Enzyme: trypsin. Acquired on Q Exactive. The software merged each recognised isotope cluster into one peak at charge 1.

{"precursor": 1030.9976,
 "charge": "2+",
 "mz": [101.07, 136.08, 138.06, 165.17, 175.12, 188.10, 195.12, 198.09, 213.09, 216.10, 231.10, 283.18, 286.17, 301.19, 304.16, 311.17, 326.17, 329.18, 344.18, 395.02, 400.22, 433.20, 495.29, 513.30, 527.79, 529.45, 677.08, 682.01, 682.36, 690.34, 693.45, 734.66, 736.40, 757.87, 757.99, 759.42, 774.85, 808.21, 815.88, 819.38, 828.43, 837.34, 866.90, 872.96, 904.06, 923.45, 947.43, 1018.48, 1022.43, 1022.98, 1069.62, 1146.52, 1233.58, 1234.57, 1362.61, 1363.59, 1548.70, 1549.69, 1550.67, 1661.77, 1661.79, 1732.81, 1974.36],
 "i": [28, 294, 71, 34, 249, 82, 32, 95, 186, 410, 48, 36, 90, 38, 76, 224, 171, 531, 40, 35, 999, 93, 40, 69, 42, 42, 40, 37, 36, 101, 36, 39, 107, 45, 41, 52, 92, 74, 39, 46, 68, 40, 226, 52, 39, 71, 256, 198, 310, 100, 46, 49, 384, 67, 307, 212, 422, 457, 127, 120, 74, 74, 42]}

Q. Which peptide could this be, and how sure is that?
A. NTIAIWESQAQEKEEER (0.99)

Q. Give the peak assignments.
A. 175.12 [y1], 304.16 [y2], 433.20 [y3], 690.34 [y5], 819.38 [y6], 947.43 [y7], 1018.48 [y8], 1146.52 [y9], 1233.58 [y10], 1362.61 [y11], 1548.70 [y12], 774.85 [y12^2], 1661.77 [y13], 1732.81 [y14], 866.90 [y14^2], 923.45 [y15^2], 216.10 [b2], 329.18 [b3], 400.22 [b4], 513.30 [b5], 828.43 [b7], 198.09 [b2-18], 311.17 [b3-18], 495.29 [b5-18], 682.36 [b6-17], 188.10 [a2], 301.19 [a3], 286.17 [TIA internal], 101.07 [immonium Q]

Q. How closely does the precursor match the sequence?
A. Since the calculated m/z is 1030.9978, the error works out to -0.2 ppm.